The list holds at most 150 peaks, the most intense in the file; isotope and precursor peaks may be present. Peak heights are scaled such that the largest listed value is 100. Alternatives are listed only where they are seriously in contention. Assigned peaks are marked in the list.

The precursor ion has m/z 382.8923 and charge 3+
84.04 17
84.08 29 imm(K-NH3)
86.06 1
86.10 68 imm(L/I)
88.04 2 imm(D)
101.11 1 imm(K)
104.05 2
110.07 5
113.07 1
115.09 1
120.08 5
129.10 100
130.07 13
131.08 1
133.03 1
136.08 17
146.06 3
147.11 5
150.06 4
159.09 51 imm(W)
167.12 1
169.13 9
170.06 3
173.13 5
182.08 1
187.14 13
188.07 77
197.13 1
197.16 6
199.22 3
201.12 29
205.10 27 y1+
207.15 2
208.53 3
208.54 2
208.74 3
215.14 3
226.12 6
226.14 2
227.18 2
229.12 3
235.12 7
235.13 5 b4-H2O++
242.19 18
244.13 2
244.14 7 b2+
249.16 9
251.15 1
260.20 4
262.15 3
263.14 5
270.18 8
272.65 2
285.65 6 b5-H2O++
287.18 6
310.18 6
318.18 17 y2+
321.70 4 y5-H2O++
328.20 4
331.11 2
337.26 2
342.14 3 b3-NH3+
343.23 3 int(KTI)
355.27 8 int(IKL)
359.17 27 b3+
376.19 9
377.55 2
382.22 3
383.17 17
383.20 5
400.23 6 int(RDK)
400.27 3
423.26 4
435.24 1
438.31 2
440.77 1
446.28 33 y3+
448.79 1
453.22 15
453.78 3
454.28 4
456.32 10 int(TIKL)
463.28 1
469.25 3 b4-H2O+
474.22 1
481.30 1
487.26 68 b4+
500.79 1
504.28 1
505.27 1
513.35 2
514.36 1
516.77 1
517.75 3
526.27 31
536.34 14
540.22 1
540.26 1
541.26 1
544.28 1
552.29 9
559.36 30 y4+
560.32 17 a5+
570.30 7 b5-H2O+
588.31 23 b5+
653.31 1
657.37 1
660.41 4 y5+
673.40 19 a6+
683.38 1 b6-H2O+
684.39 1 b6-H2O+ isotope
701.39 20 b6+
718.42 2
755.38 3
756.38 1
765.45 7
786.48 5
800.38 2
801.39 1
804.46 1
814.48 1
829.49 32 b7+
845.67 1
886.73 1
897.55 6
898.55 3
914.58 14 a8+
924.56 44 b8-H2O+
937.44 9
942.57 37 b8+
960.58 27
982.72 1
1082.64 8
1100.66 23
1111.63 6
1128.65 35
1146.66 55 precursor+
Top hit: SRDKTIKLW
Reliability: 0.99
Modified residues: none | Elemental formula: C52H87N15O14 | Calculated mass: 1145.6557 Da | Mass error: -0.5 ppm | Backbone bonds with an ion: 7 of 8 | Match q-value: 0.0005 | From protein: Small ribosomal subunit protein RACK1 (RACK1, P63244) | Location: 124-132 | Residues the ladder does not order: S1-R2

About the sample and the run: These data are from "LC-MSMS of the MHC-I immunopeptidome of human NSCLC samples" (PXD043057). Material from Homo sapiens was analysed. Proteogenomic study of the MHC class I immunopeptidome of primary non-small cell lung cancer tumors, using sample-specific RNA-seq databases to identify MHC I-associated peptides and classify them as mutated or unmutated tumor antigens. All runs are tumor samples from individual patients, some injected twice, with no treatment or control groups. The sample: material: lung tumor tissue; clinical group: non-small cell lung carcinoma; extract: MHC class I immunoprecipitation (W6/32), eluted peptides. These are peptides measured without any protease digest. Data were collected on orbitrap.